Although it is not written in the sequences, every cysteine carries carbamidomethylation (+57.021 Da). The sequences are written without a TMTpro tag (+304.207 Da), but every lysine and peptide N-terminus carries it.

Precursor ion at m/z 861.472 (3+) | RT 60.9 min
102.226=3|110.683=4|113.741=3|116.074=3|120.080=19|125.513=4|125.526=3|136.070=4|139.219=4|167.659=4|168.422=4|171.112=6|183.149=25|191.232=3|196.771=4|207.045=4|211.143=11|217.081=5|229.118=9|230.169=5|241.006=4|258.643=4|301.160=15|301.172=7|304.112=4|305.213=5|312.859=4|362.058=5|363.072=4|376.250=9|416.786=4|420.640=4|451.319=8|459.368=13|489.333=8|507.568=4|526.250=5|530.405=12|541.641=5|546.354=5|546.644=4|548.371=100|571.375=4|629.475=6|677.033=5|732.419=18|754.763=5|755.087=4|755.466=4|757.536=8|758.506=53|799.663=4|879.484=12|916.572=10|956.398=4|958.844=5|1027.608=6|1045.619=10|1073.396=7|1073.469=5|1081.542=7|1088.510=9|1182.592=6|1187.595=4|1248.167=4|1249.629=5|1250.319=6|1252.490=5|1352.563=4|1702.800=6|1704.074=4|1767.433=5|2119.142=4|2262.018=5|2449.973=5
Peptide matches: {"AIGGEFSDTNAAVEGTPLPK": "high, 99%"}
Mods: only the fixed ones
Chemical formula: C102[13C]14H186N24[15N]4O37
Monoisotopic mass: 2581.3885 Da
Matched intensity: 55%
Protein match: Transforming acidic coiled-coil-containing protein 1 (TACC1, O75410)
Location: 242-261
Protein's organism: Homo sapiens
Annotation:
120.080  immonium F
171.112  internal IG
183.149  internal PL-CO
211.143  internal PL
217.081  internal DT
229.118  internal VE
304.112  internal SDT
305.213  cleaved tag
376.250  b1
451.319  y1
489.333  b2
546.354  b3
548.371  y2
732.419  b5
758.506  y4
879.484  b6
916.572  y6
1027.608  y7-H2O
1045.619  y7
1081.542  b8
1182.592  b9

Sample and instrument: The sample is from Homo sapiens. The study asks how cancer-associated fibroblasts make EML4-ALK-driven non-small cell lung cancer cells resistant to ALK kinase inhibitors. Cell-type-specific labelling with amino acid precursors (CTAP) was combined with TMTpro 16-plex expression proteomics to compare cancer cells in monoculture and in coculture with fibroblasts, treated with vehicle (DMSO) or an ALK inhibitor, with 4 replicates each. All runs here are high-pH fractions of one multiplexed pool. Recorded for this sample: run type: fraction series; extract: whole proteome (no phospho-enrichment); tmt channels: vehicle (DMSO) or ALK inhibitor (AL1), monoculture or coculture with fibroblasts, 4 replicates each; fraction: 11. Digestion of the proteins employed trypsin. The mass spectrometer used was Q Exactive, with HCD as the fragmentation method.